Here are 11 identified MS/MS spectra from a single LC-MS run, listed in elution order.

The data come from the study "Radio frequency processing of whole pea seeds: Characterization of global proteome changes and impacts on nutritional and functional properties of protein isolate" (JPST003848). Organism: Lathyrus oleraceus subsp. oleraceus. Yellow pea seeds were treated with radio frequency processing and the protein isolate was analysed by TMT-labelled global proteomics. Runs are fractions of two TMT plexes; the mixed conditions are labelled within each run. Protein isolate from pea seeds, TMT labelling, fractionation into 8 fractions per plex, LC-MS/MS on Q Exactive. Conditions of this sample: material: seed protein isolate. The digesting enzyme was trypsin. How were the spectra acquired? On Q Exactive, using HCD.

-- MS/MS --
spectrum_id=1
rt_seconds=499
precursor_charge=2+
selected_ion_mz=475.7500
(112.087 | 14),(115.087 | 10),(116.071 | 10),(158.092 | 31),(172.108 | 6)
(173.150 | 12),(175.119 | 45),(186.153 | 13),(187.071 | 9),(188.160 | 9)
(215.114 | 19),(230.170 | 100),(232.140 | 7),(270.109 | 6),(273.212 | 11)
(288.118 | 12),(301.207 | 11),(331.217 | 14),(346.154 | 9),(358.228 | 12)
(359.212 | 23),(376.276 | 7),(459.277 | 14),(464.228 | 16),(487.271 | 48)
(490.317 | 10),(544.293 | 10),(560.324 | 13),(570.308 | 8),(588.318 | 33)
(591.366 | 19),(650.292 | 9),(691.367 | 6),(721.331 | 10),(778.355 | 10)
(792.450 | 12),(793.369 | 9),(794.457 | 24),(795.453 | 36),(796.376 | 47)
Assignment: [TMT6plex]-AGETMGR (prob. 99%)
Modifications: a TMT 6/10/11-plex tag on the N-terminus | Elemental formula: C35[13C]4H68N11[15N]O13S | Theoretical neutral mass: 949.4854 Da | Matched intensity: 58%
Peaks accounted for: [(175.119, "y_1"), (232.140, "y_2"), (464.228, "y_4"), (650.292, "y_6"), (301.207, "b_1"), (358.228, "b_2"), (487.271, "b_3"), (588.318, "b_4"), (158.092, "y_1-17"), (215.114, "y_2-17"), (346.154, "y_3-17"), (570.308, "b_4-18"), (273.212, "a_1"), (459.277, "a_3"), (560.324, "a_4"), (270.109, "internal GET-18"), (288.118, "internal GET"), (112.087, "immonium R-17"), (230.170, "intact tag")]

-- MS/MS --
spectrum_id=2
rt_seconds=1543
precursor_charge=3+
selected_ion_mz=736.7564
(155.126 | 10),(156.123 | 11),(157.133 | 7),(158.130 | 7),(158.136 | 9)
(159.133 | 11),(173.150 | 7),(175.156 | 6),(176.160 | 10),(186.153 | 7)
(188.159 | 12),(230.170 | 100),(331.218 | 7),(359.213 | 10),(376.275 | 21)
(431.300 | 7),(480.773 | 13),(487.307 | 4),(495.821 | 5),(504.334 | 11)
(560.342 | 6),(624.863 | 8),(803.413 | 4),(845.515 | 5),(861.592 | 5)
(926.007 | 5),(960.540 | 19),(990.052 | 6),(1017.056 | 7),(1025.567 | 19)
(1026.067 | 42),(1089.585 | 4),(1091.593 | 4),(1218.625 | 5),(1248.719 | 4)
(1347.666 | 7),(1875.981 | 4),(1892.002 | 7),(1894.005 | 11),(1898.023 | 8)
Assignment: [TMT6plex]-EK[TMT6plex]EDEEEK[TMT6plex]QK[TMT6plex] (prob. 99%)
Modifications: a TMT 6/10/11-plex tag on the N-terminus, a TMT 6/10/11-plex tag on K2, a TMT 6/10/11-plex tag on K8 and a TMT 6/10/11-plex tag on K10 | Elemental formula: C84[13C]16H166N18[15N]4O32 | Theoretical neutral mass: 2207.2457 Da | Matched intensity: 53%
Peaks accounted for: [(376.275, "y_1"), (504.334, "y_2"), (861.592, "y_3"), (431.300, "y_3^2+"), (495.821, "y_4^2+"), (560.342, "y_5^2+"), (1248.719, "y_6"), (624.863, "y_6^2+"), (359.213, "b_1"), (845.515, "b_3"), (960.540, "b_4"), (480.773, "b_4^2+"), (1089.585, "b_5"), (1218.625, "b_6"), (1347.666, "b_7"), (487.307, "y_2-17"), (331.218, "a_1"), (230.170, "intact tag")]

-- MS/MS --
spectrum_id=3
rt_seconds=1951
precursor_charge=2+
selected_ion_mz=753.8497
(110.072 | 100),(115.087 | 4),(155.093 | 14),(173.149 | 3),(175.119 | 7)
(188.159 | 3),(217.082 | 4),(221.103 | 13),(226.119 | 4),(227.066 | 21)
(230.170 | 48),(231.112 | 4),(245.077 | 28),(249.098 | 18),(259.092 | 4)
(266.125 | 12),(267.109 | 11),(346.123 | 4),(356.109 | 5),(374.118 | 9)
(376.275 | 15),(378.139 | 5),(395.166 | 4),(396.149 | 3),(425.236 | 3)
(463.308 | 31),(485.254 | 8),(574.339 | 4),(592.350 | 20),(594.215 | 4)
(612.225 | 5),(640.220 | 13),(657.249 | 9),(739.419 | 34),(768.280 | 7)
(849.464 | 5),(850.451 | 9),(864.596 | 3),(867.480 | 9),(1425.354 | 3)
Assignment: [Acetyl]-SDEEHQFESK[TMT6plex] (prob. 99%)
Modifications: acetylation on the N-terminus and a TMT 6/10/11-plex tag on K10 | Elemental formula: C61[13C]4H96N15[15N]O25 | Theoretical neutral mass: 1505.6837 Da | Matched intensity: 85%
Peaks accounted for: [(376.275, "y_1"), (463.308, "y_2"), (592.350, "y_3"), (739.419, "y_4"), (867.480, "y_5"), (245.077, "b_2"), (374.118, "b_3"), (640.220, "b_5"), (768.280, "b_6"), (574.339, "y_3-18"), (849.464, "y_5-18"), (850.451, "y_5-17"), (425.236, "y_5-18^2+"), (227.066, "b_2-18"), (356.109, "b_3-18"), (217.082, "a_2"), (346.123, "a_3"), (612.225, "a_5"), (249.098, "internal EH-18"), (259.092, "internal EE"), (266.125, "internal HQ"), (267.109, "internal EH"), (378.139, "internal EEH-18"), (395.166, "internal EHQ"), (396.149, "internal EEH"), (110.072, "immonium H"), (230.170, "intact tag")]

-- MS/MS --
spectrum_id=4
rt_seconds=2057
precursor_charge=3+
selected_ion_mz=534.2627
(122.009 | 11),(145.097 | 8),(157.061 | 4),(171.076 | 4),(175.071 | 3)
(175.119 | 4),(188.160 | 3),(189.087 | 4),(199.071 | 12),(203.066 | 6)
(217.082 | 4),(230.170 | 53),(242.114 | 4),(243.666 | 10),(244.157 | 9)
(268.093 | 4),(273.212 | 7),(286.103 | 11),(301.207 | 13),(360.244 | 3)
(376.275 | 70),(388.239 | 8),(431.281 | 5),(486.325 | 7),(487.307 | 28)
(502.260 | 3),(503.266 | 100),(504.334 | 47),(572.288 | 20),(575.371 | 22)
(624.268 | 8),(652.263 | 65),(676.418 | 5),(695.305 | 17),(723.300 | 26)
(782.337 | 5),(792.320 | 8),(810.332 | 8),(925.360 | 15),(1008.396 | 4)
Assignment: [+229.1629]-ASDC[+45.9877]ASDTAQK[+229.1629] (prob. 90%)
Peaks accounted for: [(376.275, "y_1"), (504.334, "y_2"), (575.371, "y_3"), (676.418, "y_4"), (301.207, "b_1"), (388.239, "b_2"), (503.266, "b_3"), (652.263, "b_4"), (723.300, "b_5"), (810.332, "b_6"), (925.360, "b_7"), (486.325, "y_2-18"), (487.307, "y_2-17"), (244.157, "y_2-17^2+"), (792.320, "b_6-18"), (1008.396, "b_8-18"), (273.212, "a_1"), (360.244, "a_2"), (624.268, "a_4"), (695.305, "a_5"), (782.337, "a_6"), (175.071, "internal SD-28"), (189.087, "internal DT-28"), (199.071, "internal DT-18"), (203.066, "internal SD"), (217.082, "internal DT"), (230.170, "intact tag")]

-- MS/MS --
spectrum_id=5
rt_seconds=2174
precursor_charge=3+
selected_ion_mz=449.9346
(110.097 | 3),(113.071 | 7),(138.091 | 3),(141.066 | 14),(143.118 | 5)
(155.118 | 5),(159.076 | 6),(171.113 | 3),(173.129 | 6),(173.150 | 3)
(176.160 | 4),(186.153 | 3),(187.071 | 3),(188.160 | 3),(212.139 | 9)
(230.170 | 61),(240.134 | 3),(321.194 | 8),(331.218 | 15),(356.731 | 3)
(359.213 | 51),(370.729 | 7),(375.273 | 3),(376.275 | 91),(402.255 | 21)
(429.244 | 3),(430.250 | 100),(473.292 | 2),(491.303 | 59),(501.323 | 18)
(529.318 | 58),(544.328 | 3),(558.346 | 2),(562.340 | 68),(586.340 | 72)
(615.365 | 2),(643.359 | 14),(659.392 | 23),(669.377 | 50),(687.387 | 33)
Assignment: [TMT6plex]-EAVGTVADK[TMT6plex] (prob. 99%)
Modifications: a TMT 6/10/11-plex tag on the N-terminus and a TMT 6/10/11-plex tag on K9 | Elemental formula: C53[13C]8H104N12[15N]2O19 | Theoretical neutral mass: 1346.7811 Da | Matched intensity: 90%
Peaks accounted for: [(376.275, "y_1"), (491.303, "y_2"), (562.340, "y_3"), (359.213, "b_1"), (430.250, "b_2"), (529.318, "b_3"), (586.340, "b_4"), (687.387, "b_5"), (473.292, "y_2-18"), (544.328, "y_3-18"), (669.377, "b_5-18"), (331.218, "a_1"), (402.255, "a_2"), (501.323, "a_3"), (558.346, "a_4"), (659.392, "a_5"), (141.066, "internal GT-18"), (143.118, "internal AV-28"), (159.076, "internal GT"), (171.113, "internal AV"), (187.071, "internal AD"), (230.170, "intact tag")]

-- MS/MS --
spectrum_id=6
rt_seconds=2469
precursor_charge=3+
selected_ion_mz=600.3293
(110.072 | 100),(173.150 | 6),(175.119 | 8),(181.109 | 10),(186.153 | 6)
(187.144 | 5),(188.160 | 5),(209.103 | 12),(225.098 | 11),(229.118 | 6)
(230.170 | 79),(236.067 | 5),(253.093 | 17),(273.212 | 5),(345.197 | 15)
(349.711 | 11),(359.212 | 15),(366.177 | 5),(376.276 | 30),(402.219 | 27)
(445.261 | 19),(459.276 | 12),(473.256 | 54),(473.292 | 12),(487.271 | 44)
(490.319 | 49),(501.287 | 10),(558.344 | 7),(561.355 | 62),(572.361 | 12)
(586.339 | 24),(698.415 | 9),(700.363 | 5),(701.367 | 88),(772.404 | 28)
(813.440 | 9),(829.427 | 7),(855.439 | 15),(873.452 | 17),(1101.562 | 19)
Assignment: [TMT6plex]-DGAIDATLDHANK[TMT6plex] (prob. 99%)
Modifications: a TMT 6/10/11-plex tag on the N-terminus and a TMT 6/10/11-plex tag on K13 | Elemental formula: C71[13C]8H129N19[15N]2O26 | Theoretical neutral mass: 1797.9627 Da | Matched intensity: 83%
Peaks accounted for: [(376.276, "y_1"), (490.319, "y_2"), (561.355, "y_3"), (698.415, "y_4"), (349.711, "y_4^2+"), (813.440, "y_5"), (345.197, "b_1"), (402.219, "b_2"), (473.256, "b_3"), (586.339, "b_4"), (701.367, "b_5"), (772.404, "b_6"), (873.452, "b_7"), (1101.562, "b_9"), (473.292, "y_2-17"), (855.439, "b_7-18"), (445.261, "a_3"), (558.344, "a_4"), (181.109, "internal HA-28"), (209.103, "internal HA"), (225.098, "internal DH-28"), (229.118, "internal ID"), (253.093, "internal DH"), (366.177, "internal LDH"), (110.072, "immonium H"), (230.170, "intact tag")]

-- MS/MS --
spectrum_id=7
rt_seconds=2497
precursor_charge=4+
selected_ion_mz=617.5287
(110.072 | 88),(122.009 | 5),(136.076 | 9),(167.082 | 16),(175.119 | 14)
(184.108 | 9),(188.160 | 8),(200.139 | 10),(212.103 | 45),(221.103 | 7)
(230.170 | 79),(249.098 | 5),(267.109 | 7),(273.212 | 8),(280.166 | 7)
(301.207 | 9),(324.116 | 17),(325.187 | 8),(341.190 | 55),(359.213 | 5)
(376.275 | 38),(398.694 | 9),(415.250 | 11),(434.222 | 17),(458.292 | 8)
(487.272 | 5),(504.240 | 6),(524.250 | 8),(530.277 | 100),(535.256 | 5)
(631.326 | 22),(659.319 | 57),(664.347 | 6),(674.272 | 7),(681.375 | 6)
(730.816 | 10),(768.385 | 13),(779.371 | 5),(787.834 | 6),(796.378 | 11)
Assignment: [+229.1629]-ANDEHPNLC[+45.9877]ESDADC[+45.9877]RK[+229.1629] (prob. 90%)
Peaks accounted for: [(376.275, "y_1"), (681.375, "y_3"), (341.190, "y_3^2+"), (434.222, "y_5^2+"), (535.256, "y_7^2+"), (674.272, "y_9^2+"), (730.816, "y_10^2+"), (787.834, "y_11^2+"), (301.207, "b_1"), (415.250, "b_2"), (530.277, "b_3"), (659.319, "b_4"), (796.378, "b_5"), (398.694, "b_5^2+"), (504.240, "b_7^2+"), (664.347, "y_3-17"), (779.371, "y_4-17"), (273.212, "a_1"), (631.326, "a_4"), (768.385, "a_5"), (184.108, "internal PN-28"), (212.103, "internal PN"), (249.098, "internal EH-18"), (267.109, "internal EH"), (325.187, "internal PNL"), (110.072, "immonium H"), (230.170, "intact tag")]

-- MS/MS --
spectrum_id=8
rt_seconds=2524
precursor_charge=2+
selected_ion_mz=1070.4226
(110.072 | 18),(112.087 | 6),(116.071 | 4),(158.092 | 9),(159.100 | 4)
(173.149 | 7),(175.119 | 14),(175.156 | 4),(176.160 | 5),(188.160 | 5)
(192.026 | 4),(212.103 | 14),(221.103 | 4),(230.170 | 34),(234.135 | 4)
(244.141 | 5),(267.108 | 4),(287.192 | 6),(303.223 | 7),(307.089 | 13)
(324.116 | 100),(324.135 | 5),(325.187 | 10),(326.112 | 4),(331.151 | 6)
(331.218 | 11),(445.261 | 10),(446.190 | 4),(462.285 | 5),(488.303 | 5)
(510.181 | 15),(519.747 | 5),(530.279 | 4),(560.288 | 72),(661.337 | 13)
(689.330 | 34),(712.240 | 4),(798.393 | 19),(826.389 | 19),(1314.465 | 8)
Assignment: [+229.1629]-TNDEHPNLC[+45.9877]ESDADC[+45.9877]R (prob. 90%)
Peaks accounted for: [(175.119, "y_1"), (324.116, "y_2"), (510.181, "y_4"), (712.240, "y_6"), (1314.465, "y_11"), (331.218, "b_1"), (445.261, "b_2"), (560.288, "b_3"), (689.330, "b_4"), (826.389, "b_5"), (158.092, "y_1-17"), (307.089, "y_2-17"), (303.223, "a_1"), (661.337, "a_4"), (798.393, "a_5"), (212.103, "internal PN"), (267.108, "internal EH"), (325.187, "internal PNL"), (110.072, "immonium H"), (112.087, "immonium R-17"), (230.170, "intact tag")]

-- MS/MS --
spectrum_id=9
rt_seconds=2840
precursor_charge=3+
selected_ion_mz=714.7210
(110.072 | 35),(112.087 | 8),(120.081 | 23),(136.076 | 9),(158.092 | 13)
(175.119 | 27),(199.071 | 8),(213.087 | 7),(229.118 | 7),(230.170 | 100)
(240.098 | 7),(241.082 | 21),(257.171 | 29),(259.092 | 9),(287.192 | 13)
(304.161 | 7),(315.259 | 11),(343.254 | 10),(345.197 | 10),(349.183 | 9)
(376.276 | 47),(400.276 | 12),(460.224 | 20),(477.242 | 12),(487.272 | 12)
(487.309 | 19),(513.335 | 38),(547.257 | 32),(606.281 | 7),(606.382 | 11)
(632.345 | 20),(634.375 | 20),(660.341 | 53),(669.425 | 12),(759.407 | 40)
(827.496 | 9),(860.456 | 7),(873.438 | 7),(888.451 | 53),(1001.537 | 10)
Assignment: [TMT6plex]-DDSIVEIQGESAGVHK[TMT6plex] (prob. 99%)
Modifications: a TMT 6/10/11-plex tag on the N-terminus and a TMT 6/10/11-plex tag on K16 | Elemental formula: C86[13C]8H154N22[15N]2O32 | Theoretical neutral mass: 2141.1370 Da | Matched intensity: 65%
Peaks accounted for: [(376.276, "y_1"), (513.335, "y_2"), (257.171, "y_2^2+"), (669.425, "y_4"), (827.496, "y_6"), (345.197, "b_1"), (460.224, "b_2"), (547.257, "b_3"), (660.341, "b_4"), (759.407, "b_5"), (888.451, "b_6"), (1001.537, "b_7"), (632.345, "a_4"), (860.456, "a_6"), (229.118, "internal VE"), (110.072, "immonium H"), (230.170, "intact tag")]

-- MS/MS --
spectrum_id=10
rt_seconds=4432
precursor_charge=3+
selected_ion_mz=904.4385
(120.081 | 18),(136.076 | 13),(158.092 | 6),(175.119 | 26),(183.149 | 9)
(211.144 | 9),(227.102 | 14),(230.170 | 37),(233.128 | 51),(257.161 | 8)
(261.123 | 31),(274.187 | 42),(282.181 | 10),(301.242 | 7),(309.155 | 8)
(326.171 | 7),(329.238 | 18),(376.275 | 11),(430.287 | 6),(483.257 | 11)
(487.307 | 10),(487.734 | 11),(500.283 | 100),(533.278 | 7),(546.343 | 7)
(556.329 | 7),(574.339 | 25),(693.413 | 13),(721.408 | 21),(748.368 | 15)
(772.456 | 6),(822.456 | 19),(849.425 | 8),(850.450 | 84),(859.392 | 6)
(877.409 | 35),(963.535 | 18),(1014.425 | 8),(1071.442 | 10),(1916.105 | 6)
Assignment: [TMT6plex]-VTGSFEIPYISDENADEDPEVR (prob. 99%)
Modifications: a TMT 6/10/11-plex tag on the N-terminus | Elemental formula: C115[13C]4H180N27[15N]O44 | Theoretical neutral mass: 2710.2813 Da | Matched intensity: 82%
Peaks accounted for: [(175.119, "y_1"), (274.187, "y_2"), (500.283, "y_4"), (329.238, "b_1"), (430.287, "b_2"), (487.307, "b_3"), (574.339, "b_4"), (721.408, "b_5"), (850.450, "b_6"), (963.535, "b_7"), (158.092, "y_1-17"), (257.161, "y_2-17"), (483.257, "y_4-17"), (556.329, "b_4-18"), (301.242, "a_1"), (546.343, "a_4"), (693.413, "a_5"), (822.456, "a_6"), (183.149, "internal IP-28"), (211.144, "internal IP"), (227.102, "internal PE"), (233.128, "internal PY-28"), (261.123, "internal PY"), (326.171, "internal PEV"), (120.081, "immonium F"), (136.076, "immonium Y"), (230.170, "intact tag")]

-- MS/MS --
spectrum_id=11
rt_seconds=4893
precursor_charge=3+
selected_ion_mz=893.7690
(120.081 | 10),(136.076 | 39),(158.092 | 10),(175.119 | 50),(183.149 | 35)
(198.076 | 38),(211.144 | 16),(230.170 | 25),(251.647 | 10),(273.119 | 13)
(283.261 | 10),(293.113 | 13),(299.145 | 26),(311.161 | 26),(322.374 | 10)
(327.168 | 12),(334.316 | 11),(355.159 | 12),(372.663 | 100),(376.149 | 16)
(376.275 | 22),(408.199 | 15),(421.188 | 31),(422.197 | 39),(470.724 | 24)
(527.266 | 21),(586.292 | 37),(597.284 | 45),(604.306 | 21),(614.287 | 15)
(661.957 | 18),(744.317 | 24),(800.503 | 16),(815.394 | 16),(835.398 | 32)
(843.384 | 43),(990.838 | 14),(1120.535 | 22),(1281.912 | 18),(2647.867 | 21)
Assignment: [TMT6plex]-DHDM[Oxidation]VPLYETLVADSVLDMDR (prob. 90%)
Modifications: a TMT 6/10/11-plex tag on the N-terminus and oxidation on M4 | Elemental formula: C112[13C]4H184N27[15N]O40S2 | Theoretical neutral mass: 2678.2771 Da | Matched intensity: 64%
Peaks accounted for: [(175.119, "y_1"), (421.188, "y_3"), (835.398, "y_7"), (1120.535, "y_10"), (597.284, "b_3"), (299.145, "b_3^2+"), (744.317, "b_4"), (372.663, "b_4^2+"), (843.384, "b_5"), (422.197, "b_5^2+"), (470.724, "b_6^2+"), (527.266, "b_7^2+"), (158.092, "y_1-17"), (273.119, "y_2-17"), (815.394, "a_5"), (183.149, "internal PL-28"), (211.144, "internal PL"), (293.113, "internal YE"), (136.076, "immonium Y"), (230.170, "intact tag")]